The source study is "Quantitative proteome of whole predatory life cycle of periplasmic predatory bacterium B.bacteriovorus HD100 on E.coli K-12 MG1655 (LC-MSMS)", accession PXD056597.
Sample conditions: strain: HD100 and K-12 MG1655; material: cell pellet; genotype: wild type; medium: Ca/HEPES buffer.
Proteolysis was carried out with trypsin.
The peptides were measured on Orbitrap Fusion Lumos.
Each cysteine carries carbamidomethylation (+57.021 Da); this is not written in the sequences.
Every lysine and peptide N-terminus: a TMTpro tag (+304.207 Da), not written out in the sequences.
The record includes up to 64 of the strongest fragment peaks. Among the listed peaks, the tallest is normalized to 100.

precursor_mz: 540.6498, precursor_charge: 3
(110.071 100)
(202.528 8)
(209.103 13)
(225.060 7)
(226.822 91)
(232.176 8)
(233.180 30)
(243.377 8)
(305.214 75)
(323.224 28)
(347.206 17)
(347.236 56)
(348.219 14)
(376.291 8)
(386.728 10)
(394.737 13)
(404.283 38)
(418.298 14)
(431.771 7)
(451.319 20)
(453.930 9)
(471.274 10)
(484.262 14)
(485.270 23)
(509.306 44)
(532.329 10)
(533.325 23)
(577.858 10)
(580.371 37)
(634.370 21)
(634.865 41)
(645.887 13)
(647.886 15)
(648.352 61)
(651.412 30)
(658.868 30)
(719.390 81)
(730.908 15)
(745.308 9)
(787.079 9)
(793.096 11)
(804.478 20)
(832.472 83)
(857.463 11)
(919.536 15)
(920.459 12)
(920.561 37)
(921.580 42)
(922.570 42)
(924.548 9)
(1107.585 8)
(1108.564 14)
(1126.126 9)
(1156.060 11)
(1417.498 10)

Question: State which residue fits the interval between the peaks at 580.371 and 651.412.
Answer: They sit 71.041 apart, and that matches alanine (A) (residue mass 71.037).

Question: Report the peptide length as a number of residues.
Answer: Number of residues: 10.

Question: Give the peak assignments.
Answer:
y1 +K: 451.32
y2 +E: 580.37
y3 +A: 651.41
y4 2+ +H: 394.74
b4: 648.35
b6 +IA: 832.47
b7 2+ +H: 485.27
y3-NH3: 634.37
H immonium: 110.07
tag ion: 305.21

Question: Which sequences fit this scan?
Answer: {"NSAAIAHAEK": 0.90}

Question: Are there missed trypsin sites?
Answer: None.

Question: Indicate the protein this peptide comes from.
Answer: Uncharacterized protein (AZI86_01115, A0A150WMV8), residues 112 to 121.

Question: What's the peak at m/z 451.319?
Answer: m/z 451.319 represents y1, namely the last residue (K), charge 1+.